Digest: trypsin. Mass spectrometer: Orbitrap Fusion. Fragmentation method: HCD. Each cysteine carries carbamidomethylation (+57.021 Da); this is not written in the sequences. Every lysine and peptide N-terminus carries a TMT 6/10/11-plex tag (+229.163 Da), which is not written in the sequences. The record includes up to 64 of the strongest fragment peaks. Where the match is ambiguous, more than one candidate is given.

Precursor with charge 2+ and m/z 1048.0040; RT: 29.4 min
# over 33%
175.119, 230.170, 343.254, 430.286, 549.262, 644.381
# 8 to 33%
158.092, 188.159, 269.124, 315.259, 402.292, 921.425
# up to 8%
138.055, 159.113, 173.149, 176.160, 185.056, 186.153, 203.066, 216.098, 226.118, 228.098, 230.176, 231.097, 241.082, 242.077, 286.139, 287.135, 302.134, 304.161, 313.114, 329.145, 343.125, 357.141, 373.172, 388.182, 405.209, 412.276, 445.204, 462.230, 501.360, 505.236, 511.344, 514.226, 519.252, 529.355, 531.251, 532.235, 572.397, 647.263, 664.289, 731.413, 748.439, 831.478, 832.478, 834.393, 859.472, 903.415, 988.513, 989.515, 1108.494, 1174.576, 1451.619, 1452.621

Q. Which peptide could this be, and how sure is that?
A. {"LSVDSQEADSGLDSGTER": "99%"}

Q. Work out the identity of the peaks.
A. {"y1": 175.119, "y2": 304.161, "y3": 405.209, "y4": 462.230, "y5": 549.262, "y6": 664.289, "y8": 834.393, "y9": 921.425, "y14": 1451.619, "b1": 343.254, "b2": 430.286, "b3": 529.355, "b4": 644.381, "b5": 731.413, "b6": 859.472, "b7": 988.513, "b9": 1174.576, "y1-NH3": 158.092, "y2-NH3": 287.135, "y3-NH3": 388.182, "y4-NH3": 445.204, "y5-H2O": 531.251, "y5-NH3": 532.235, "y6-NH3": 647.263, "y9-H2O": 903.415, "b2-H2O": 412.276, "b3-H2O": 511.344, "a1": 315.259, "a2": 402.292, "a3": 501.360, "a6": 831.478, "internal-DS-H2O": 185.056, "internal-DS": 203.066, "internal-SQ": 216.098, "internal-TE": 231.097, "internal-GLD": 286.139, "internal-SVD": 302.134, "internal-QEA": 329.145, "internal-DSGL": 373.172, "whole tag": 230.170, "a6 M+1": 832.478, "b7 M+1": 989.515}